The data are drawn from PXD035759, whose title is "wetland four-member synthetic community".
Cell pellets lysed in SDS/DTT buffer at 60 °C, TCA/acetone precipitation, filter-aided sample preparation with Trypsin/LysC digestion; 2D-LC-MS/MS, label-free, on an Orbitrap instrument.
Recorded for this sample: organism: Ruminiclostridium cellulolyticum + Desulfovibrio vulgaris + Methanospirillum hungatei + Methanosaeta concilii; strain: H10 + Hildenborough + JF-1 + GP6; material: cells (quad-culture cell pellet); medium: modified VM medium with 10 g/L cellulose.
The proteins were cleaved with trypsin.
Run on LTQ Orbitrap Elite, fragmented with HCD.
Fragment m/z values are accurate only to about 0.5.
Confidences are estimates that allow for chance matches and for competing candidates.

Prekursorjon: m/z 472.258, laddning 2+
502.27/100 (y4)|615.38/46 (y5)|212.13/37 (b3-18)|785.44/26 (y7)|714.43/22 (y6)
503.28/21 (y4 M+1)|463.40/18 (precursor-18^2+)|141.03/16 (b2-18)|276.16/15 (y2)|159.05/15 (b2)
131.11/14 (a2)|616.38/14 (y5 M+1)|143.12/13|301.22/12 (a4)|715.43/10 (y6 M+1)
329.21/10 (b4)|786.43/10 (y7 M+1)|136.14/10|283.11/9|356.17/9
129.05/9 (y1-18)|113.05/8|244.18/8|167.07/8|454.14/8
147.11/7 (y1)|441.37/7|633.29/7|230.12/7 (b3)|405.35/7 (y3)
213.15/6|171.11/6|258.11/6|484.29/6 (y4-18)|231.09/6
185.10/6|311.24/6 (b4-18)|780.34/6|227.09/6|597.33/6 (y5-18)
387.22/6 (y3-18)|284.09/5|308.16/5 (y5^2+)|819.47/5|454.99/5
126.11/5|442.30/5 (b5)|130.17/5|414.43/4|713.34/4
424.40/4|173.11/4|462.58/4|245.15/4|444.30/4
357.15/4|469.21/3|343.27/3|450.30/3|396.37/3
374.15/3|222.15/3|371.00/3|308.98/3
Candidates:
  GTAVIPEEK: 99%
Modifications: none
Calculated mass: 942.5022 Da
Cleavages seen: 7 of 8
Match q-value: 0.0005
Protein: S-adenosylmethionine synthase (metK, B8I4C1)
Location: 328-336
Taxon: Ruminiclostridium cellulolyticum
Measured neutral mass: 942.501 Da
Stretches of unproven order: G1-T2